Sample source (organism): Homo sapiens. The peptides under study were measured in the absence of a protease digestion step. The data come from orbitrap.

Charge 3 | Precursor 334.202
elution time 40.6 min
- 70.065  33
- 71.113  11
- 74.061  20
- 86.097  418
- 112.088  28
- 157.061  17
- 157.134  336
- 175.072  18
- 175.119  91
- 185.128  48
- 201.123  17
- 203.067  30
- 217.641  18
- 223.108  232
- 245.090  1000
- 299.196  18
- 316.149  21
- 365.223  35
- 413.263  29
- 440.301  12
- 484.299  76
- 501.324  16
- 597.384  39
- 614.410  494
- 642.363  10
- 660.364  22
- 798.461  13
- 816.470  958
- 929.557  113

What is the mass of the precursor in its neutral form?
It is 999.584 Da, since (m/z − 1.00728) × 3 gives that value.

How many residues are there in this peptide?
Length: 9 residues.

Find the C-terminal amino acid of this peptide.
Arginine, R.

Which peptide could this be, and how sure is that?
  AISDLAVRR (confidence 99%)

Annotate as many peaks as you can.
[(816.470, "y(7)"), (614.410, "y(5)"), (86.097, "L/I immonium"), (157.134, "a(2)"), (929.557, "y(8)"), (175.119, "y(1)"), (484.299, "y(4)-17"), (185.128, "b(2)"), (597.384, "y(5)-17"), (365.223, "y(6)(2+)"), (203.067, "SD internal"), (413.263, "y(3)-17"), (112.088, "R-17 immonium"), (316.149, "ISD internal"), (175.072, "SD-28 internal"), (299.196, "y(5)-17(2+)"), (201.123, "IS internal"), (501.324, "y(4)"), (798.461, "y(7)-18"), (440.301, "LAVR internal")]